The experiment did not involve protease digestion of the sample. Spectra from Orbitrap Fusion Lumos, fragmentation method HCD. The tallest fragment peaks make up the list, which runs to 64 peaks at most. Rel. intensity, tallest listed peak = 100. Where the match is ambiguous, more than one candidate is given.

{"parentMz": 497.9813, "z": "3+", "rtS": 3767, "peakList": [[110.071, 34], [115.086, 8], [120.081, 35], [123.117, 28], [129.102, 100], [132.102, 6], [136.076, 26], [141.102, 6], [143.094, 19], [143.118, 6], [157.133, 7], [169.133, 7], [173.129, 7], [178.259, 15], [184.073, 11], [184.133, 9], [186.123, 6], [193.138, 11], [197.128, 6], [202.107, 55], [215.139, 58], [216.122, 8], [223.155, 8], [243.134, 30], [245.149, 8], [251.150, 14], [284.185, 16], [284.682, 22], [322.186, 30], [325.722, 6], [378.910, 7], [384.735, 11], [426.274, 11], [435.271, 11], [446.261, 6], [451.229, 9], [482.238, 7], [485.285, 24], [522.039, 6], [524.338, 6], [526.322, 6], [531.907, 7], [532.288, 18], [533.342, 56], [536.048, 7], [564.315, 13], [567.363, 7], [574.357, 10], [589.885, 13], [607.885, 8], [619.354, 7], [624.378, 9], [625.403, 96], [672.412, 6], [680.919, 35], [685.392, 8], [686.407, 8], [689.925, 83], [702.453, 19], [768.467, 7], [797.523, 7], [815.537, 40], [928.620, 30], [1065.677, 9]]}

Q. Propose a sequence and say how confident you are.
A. LEAIHIIKKLGGSL
Assignment confidence: confident

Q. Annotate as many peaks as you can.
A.
110.071 H immonium
132.102 y1
215.139 a2
223.155 int. IH-CO
243.134 b2
251.150 int. IH
322.186 int. AIH
435.271 int. AIHI
446.261 y5
451.229 int. EAIH
524.338 y10-H2O++
533.342 y10++
564.315 b5
574.357 y6
589.885 y11++
625.403 y12++
672.412 b13-NH3++
680.919 b13++
689.925 y13++
702.453 y7
797.523 y8-H2O
815.537 y8
928.620 y9
1065.677 y10